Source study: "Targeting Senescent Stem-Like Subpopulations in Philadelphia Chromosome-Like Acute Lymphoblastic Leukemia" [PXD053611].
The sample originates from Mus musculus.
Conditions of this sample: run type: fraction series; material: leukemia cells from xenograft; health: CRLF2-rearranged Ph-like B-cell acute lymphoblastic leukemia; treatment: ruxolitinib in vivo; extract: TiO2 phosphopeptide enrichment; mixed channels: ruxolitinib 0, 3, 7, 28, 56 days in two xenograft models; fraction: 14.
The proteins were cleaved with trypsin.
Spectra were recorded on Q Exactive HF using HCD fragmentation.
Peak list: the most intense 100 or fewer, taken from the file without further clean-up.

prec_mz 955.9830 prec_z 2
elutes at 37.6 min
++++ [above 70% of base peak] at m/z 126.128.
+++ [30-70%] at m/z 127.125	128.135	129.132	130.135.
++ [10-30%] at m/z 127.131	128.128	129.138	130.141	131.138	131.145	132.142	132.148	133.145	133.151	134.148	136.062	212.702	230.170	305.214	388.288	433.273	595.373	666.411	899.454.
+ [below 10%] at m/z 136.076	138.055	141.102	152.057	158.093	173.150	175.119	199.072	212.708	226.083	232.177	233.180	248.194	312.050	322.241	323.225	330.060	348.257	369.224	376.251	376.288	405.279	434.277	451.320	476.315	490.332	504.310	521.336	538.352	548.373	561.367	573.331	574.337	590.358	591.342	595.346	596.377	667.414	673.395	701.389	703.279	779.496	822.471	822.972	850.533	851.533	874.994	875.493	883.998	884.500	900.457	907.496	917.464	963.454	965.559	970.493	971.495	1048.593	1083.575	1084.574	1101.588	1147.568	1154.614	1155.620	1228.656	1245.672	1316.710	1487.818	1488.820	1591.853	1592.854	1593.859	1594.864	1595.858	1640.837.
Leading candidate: [TMTpro]-QAS[Phospho]QM[Oxidation]DALAGK[TMTpro]S 0.99
PTMs: a TMTpro tag on the N-terminus, phosphorylation on S3, oxidation on M5 and a TMTpro tag on K11
Monoisotopic mass: 1909.9466 Da
Bond coverage: 8 of 11
Source protein: Atypical chemokine receptor 1 (Ackr1, Q9QUI6)
Position in protein: 323-334
Protein's organism: Mus musculus
Peak annotations: reporter ion = 126.128, reporter ion = 127.125, reporter ion = 127.131, reporter ion = 128.128, reporter ion = 128.135, reporter ion = 129.132, reporter ion = 129.138, reporter ion = 130.135, reporter ion = 130.141, reporter ion = 131.138, reporter ion = 131.145, reporter ion = 132.142, reporter ion = 132.148, reporter ion = 133.145, reporter ion = 133.151, reporter ion = 134.148, cleaved tag = 305.214, a1 = 405.279, b1 = 433.273, b1 M+1 = 434.277, a2 = 476.315, b2 = 504.310, y2 = 538.352, internal AGK[TMTpro] = 561.367, b3-H3PO4 = 573.331, b3-H3PO4 M+1 = 574.337, y3 = 595.373, y3 M+1 = 596.377, y4 = 666.411, y4 M+1 = 667.414, b4-H3PO4 = 701.389, y5 = 779.496, y6 = 850.533, y6 M+1 = 851.533, b6-H3PO4 = 963.454, y7 = 965.559, y8-CH4SO = 1048.593, b8-H3PO4 = 1147.568